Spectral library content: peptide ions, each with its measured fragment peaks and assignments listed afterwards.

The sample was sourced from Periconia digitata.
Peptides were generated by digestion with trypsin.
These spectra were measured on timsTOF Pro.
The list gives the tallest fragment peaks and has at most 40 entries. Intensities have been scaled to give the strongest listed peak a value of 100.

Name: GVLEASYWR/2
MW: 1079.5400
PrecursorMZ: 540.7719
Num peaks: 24
225.1540 2
243.1390 3
270.1810 1 b3
344.1700 2 y2-NH3
361.1980 3 y2
400.2410 1
442.2590 1
470.2500 1
507.2300 2 y3-NH3
524.2580 10 y3
531.7680 4 p-H2O^2+
611.2900 35 y4
612.5040 1
665.3250 1
682.3260 100 y5
793.3560 12 y6-H2O
811.3700 94 y6
821.3500 1
906.4350 6 b8
924.4550 56 y7
925.4390 3
926.4620 2
1365.8781 1
1619.4700 1
Conf.: 99%

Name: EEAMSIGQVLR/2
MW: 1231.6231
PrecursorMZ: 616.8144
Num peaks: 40
259.1000 4
269.1040 6
330.1270 5 b3
367.1570 8
387.2660 5 y3
413.2060 3
443.1540 7 b4-H2O
512.1830 12
515.3190 3 y4
527.2170 5
530.1890 6 b5-H2O
544.7820 4
551.2770 4
572.3480 52 y5
614.2770 3
623.2240 7
650.3570 7
674.4030 3
685.4340 18 y6
687.3380 3
701.2930 4
746.3940 4
755.4420 5 y7-NH3
772.4630 100 y7
818.4750 3
831.3830 3
860.4980 6
862.4010 3
864.4460 3
867.4270 5
903.5000 28 y8
915.5170 5
923.3580 3
964.4850 80
974.5420 31 y9
985.4890 4
991.5010 4
1102.5480 5
1133.4720 6
1214.6180 22
Conf.: 99%